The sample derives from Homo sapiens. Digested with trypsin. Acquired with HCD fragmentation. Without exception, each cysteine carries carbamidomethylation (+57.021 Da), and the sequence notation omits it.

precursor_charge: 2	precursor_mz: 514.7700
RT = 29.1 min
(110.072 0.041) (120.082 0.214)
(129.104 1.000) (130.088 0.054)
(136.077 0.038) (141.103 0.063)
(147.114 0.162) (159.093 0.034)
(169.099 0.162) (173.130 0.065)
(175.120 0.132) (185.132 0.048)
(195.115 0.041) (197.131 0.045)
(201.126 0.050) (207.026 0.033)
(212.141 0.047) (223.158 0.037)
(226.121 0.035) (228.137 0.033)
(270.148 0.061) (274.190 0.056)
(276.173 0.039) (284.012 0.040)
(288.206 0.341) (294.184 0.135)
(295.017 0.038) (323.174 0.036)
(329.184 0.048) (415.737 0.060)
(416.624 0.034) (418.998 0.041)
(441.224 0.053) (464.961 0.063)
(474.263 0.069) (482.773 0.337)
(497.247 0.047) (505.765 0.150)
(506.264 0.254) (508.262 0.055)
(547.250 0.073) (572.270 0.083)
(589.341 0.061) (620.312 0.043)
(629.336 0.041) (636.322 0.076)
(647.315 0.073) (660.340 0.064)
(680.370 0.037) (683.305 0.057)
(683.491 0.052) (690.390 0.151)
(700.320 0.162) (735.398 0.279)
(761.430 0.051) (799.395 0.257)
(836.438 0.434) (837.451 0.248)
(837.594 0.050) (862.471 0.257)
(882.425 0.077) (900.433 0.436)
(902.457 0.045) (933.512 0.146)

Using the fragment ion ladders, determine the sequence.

Precursor record: m/z 514.7700 | charge 2+ | neutral mass 1027.525 Da.

y ladder, starting at 19.018 for water plus a proton, read from the C-terminus:
y1 147.114: +128.096 = K
y2 294.184: +147.070 = F
y3 441.224: +147.040 = M(+15.99)
y4 572.270: +131.046 = M
y5 700.320: +128.050 = Q
y6 799.395: +99.075 = V
y7 900.433: +101.038 = T
Going from the last y ion to the whole peptide (MH+): 128.10 = K

Assigned peptide KTVQMM[Oxidation]FK, theoretical mass 1027.519 Da.

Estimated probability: 90%
Next best: KTVQM[Oxidation]MFK (confidence 10%)
Annotation for the first candidate: 120.082 Imm-F; 129.104 y1-H2O+; 130.088 y1-NH3+; 147.114 y1+; 212.141 b2-H2O+; 276.173 y2-H2O+; 294.184 y2+; 329.184 internal TVQ; 441.224 y3+; 482.773 precursor-CH4SO++; 505.765 precursor-H2O++; 506.264 precursor-NH3++; 508.262 y4-CH4SO+; 572.270 y4+; 636.322 y5-CH4SO+; 683.305 y5-NH3+; 700.320 y5+; 799.395 y6+; 836.438 y7-CH4SO+; 882.425 b7+; 900.433 y7+